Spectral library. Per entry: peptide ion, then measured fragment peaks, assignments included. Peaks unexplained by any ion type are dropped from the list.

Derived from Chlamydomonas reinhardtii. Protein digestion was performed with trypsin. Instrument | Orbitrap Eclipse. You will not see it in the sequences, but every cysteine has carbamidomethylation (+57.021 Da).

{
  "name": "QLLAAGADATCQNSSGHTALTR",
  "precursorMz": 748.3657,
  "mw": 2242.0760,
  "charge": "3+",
  "mass": [175.119,185.128,200.103,214.155,224.139,225.123,242.150,244.092,276.167,315.130,337.223,338.207,355.234,389.250,408.261,409.244,426.271,460.288,479.298,480.282,497.308,537.303,561.336,577.289,630.290,666.311,667.984,698.394,716.834,742.362,752.352,755.415,809.866,842.450,845.383,865.388,873.895,900.905,909.413,929.480,936.421,944.931,992.970,1001.474,1043.522,1171.582,1331.612,1432.663],
  "abundance": [66,36,59,402,87,55,271,36,72,44,70,342,254,113,34,358,89,111,37,128,84,51,93,42,47,82,41,40,156,999,182,114,161,85,144,93,839,84,439,150,48,343,38,422,157,150,169,65],
  "ann": ["y1","internal LA","internal AAG","a2","b2-H2O","b2-NH3","b2","internal GAD","y2","internal AGAD","b3-H2O","b3-NH3","b3","y3","b4-H2O","b4-NH3","b4","y4","b5-H2O","b5-NH3","b5","b6-NH3","y5","y11-H2O++","y19+++","y12++","y20+++","y6","y13++","prec-H2O+++","y14++","y7","y15++","y8","y16++","y17-NH3++","y17++","y18-NH3++","y18++","y9","y19-NH3++","y19++","y20-NH3++","y20++","y10","y11","y12","y13"]
}
Certainty: almost certain, 99%

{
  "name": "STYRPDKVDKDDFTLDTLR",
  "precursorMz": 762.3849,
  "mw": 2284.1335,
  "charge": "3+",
  "mass": [175.119,244.129,389.251,504.277,508.251,595.812,612.317,617.362,653.325,710.838,718.409,720.331,848.425,865.478,919.500,920.500,947.493,980.505,1062.522,1095.531,1223.628],
  "abundance": [370,221,999,393,165,253,256,411,181,157,668,485,294,689,131,147,163,467,388,685,123],
  "ann": ["y1","y4-NH3++","y3","y4","b4","b10++","y10++","y5","b11++","b12++","y6","b6","b7","y7","a8","a8 isotope","b8","y8","b9","y9","y10"]
}
Certainty: almost certain, 99%